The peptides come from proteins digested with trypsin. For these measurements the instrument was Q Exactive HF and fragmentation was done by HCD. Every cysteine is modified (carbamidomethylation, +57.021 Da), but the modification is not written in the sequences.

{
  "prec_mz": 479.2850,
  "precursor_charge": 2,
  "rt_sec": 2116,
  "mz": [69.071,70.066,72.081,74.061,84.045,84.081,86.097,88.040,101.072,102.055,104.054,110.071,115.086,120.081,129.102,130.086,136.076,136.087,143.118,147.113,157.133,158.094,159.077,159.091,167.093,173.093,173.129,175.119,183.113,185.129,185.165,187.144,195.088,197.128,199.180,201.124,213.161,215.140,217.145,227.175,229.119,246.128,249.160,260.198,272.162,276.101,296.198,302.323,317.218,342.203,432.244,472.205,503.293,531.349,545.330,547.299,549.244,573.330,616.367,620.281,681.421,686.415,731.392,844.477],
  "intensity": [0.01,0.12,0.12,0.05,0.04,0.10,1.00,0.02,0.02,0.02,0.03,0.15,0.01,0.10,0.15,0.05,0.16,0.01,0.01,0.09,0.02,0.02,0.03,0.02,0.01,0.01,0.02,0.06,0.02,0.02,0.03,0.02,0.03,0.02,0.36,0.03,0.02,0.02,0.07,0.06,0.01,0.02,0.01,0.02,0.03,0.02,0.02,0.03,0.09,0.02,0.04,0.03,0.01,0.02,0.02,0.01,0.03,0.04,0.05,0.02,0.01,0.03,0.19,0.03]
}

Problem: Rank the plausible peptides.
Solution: ILDAEVGLK
Match confidence: 0.99

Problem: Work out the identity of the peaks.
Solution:
| m/z | ion |
|---|---|
| 72.08 | immonium V |
| 84.05 | immonium E-18 |
| 84.08 | immonium K-17 |
| 86.10 | immonium L/I |
| 88.04 | immonium D |
| 102.06 | immonium E |
| 129.10 | y1-18 |
| 130.09 | y1-17 |
| 147.11 | y1 |
| 199.18 | a2 |
| 201.12 | int(LD-28) |
| 227.18 | b2 |
| 229.12 | int(LD) |
| 260.20 | y2 |
| 317.22 | y3 |
| 342.20 | b3 |
| 545.33 | y5 |
| 616.37 | y6 |
| 731.39 | y7 |
| 844.48 | y8 |

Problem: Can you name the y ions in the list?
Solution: y1, y2, y3, y5, y6, y7 and y8.

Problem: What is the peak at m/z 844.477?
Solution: The m/z 844.477 peak is y8, meaning the last 8 residues (LDAEVGLK), charge 1+.

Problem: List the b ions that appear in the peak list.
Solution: b2 and b3.

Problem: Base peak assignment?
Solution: m/z 86.097 = immonium L/I; the immonium ion of leucine or isoleucine.